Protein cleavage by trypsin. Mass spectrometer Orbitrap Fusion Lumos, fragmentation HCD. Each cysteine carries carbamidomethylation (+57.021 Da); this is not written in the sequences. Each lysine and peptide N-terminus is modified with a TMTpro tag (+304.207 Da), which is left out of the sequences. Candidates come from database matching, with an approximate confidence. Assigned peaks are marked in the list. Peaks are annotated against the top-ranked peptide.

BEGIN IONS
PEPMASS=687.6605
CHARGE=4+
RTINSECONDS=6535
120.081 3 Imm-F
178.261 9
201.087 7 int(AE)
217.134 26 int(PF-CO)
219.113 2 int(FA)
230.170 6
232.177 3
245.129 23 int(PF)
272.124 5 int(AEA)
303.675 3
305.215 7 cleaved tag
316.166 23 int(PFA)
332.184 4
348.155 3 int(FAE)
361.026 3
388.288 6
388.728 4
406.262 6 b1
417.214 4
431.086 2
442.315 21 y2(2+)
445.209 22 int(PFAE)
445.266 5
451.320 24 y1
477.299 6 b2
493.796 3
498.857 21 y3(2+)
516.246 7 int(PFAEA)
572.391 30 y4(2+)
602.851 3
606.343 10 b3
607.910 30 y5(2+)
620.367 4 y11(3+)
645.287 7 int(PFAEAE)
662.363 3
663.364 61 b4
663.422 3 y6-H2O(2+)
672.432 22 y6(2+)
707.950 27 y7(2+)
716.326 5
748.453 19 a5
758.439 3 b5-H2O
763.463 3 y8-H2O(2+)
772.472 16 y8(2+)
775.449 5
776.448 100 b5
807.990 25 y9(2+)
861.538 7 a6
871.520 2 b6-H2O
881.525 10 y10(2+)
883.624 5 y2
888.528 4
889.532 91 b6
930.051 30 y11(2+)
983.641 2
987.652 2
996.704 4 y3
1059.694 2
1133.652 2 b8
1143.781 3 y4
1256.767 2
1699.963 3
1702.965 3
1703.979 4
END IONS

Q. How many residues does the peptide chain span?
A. Length: 17 residues.

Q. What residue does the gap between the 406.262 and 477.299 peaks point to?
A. It works out to 71.037, which fits alanine (A) (residue mass 71.037).

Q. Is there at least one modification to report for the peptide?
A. No reportable modification.

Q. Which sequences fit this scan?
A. TAEGLLPFAEAEAFLKK (0.99)

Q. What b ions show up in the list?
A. b1, b2, b3, b4, b5, b6 and b8.

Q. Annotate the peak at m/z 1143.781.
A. mz=1143.781; ion=y4; description=the last 4 residues (FLKK), charge 1+